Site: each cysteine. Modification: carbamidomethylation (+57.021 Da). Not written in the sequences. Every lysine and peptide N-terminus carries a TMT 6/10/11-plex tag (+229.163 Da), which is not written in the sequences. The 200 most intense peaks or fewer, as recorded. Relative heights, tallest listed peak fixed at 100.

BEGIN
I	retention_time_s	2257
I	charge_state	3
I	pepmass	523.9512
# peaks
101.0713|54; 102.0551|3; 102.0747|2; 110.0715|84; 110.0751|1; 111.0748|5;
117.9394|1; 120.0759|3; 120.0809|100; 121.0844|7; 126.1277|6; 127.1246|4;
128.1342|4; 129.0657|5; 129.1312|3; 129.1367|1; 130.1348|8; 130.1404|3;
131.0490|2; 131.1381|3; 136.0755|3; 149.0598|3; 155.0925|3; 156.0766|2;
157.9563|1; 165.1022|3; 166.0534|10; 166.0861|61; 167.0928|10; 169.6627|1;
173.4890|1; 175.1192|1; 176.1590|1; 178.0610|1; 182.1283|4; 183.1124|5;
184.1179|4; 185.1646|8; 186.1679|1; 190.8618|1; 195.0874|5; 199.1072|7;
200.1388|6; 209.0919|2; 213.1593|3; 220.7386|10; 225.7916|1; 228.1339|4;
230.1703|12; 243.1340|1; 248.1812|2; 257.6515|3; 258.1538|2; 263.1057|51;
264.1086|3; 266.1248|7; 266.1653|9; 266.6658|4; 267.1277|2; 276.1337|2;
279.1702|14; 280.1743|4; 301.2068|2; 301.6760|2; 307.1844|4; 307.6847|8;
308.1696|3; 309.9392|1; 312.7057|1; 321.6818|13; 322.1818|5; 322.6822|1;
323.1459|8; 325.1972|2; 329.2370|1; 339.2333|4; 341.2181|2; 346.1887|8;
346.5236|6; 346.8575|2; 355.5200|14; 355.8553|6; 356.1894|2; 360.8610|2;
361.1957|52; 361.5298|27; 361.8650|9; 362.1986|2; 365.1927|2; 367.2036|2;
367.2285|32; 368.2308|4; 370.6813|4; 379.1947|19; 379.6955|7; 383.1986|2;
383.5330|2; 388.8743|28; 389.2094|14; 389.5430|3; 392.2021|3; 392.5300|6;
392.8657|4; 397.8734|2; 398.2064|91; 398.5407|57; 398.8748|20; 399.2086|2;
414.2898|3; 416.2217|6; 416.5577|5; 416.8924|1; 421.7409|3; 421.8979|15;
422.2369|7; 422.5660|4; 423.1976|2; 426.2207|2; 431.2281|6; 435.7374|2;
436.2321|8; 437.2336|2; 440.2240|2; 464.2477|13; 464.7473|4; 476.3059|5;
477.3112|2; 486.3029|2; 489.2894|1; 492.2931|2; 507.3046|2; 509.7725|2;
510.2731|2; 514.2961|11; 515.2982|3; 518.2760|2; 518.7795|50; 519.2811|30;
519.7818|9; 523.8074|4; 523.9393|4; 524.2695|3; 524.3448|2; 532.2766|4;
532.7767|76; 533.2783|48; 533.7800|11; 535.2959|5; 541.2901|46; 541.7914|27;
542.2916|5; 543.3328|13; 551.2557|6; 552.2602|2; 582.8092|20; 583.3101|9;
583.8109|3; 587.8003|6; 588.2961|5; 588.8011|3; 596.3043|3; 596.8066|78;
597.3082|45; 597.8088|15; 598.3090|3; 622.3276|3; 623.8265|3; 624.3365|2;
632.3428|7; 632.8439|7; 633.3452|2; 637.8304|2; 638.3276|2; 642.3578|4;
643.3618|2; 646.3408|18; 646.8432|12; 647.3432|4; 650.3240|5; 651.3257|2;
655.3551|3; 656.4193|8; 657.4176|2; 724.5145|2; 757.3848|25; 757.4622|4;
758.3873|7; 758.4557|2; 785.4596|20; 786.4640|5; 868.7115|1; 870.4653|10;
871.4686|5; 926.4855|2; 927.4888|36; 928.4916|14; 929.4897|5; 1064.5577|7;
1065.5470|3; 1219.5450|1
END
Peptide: HFQDLGHQVIF (0.99)
Mods: only the fixed ones
Intensity explained: 52%
Cleavages seen: 10 of 10
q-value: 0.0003
Observed mass: 1568.832 Da
Termini: one end was not made by the enzyme
Order taken from the database: none
Fragment assignments:
* 101.07 = immonium Q
* 102.07 = immonium Q iso1
* 110.07 = immonium H
* 111.07 = immonium H iso1
* 120.08 = immonium F
* 121.08 = immonium F iso1
* 126.13 = reporter ion
* 127.12 = reporter ion
* 128.13 = reporter ion
* 129.13 = reporter ion
* 129.14 = reporter ion
* 130.13 = reporter ion
* 130.14 = reporter ion
* 131.14 = reporter ion
* 166.09 = y(1)
* 167.09 = internal-GH-28
* 185.16 = internal-VI-28
* 186.17 = internal-VI-28 iso1
* 195.09 = internal-GH
* 200.14 = internal-QV-28
* 213.16 = internal-VI
* 228.13 = internal-QV
* 230.17 = tag ion
* 257.65 = b(2)^2+
* 258.15 = b(2)^2+ iso1
* 266.12 = internal-HQ
* 267.13 = internal-HQ iso1
* 276.13 = internal-FQ
* 279.17 = y(2)
* 280.17 = y(2) iso1
* 308.17 = internal-LGH
* 321.68 = b(3)^2+
* 322.18 = b(3)^2+ iso1
* 322.68 = b(3)^2+ iso2
* 323.15 = internal-GHQ
* 339.23 = a(1)
* 341.22 = internal-QVI
* 365.19 = internal-HQV
* 367.23 = b(1)
* 368.23 = b(1) iso1
* 370.68 = b(4)-17^2+
* 379.19 = b(4)^2+
* 379.70 = b(4)^2+ iso1
* 423.20 = internal-DLGH
* 435.74 = b(5)^2+
* 436.23 = internal-LGHQ
* 437.23 = internal-LGHQ iso1
* 464.25 = b(6)^2+
* 464.75 = b(6)^2+ iso1
* 486.30 = a(2)
* 514.30 = b(2)
* 515.30 = b(2) iso1
* 518.28 = p-17^3+
* 532.78 = b(7)^2+
* 533.28 = b(7)^2+ iso1
* 533.78 = b(7)^2+ iso2
* 587.80 = b(8)-18^2+
* 596.81 = b(8)^2+
* 597.31 = b(8)^2+ iso1
* 597.81 = b(8)^2+ iso2
* 598.31 = b(8)^2+ iso3
* 637.83 = b(9)-17^2+
* 638.33 = b(9)-17^2+ iso1
* 642.36 = b(3)
* 643.36 = b(3) iso1
* 646.34 = b(9)^2+
* 646.84 = b(9)^2+ iso1
* 647.34 = b(9)^2+ iso2
* 757.38 = b(4)
* 758.39 = b(4) iso1
* 870.47 = b(5)
* 871.47 = b(5) iso1
* 927.49 = b(6)
* 928.49 = b(6) iso1
* 929.49 = b(6) iso2

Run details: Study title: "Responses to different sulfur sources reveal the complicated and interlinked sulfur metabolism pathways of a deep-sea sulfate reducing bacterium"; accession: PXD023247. The sample originates from Oceanidesulfovibrio marinus. Experimental condition: run type: fraction series; strain: CS1; material: cells. Cleaved with trypsin. Run on Q Exactive Plus, fragmented with HCD.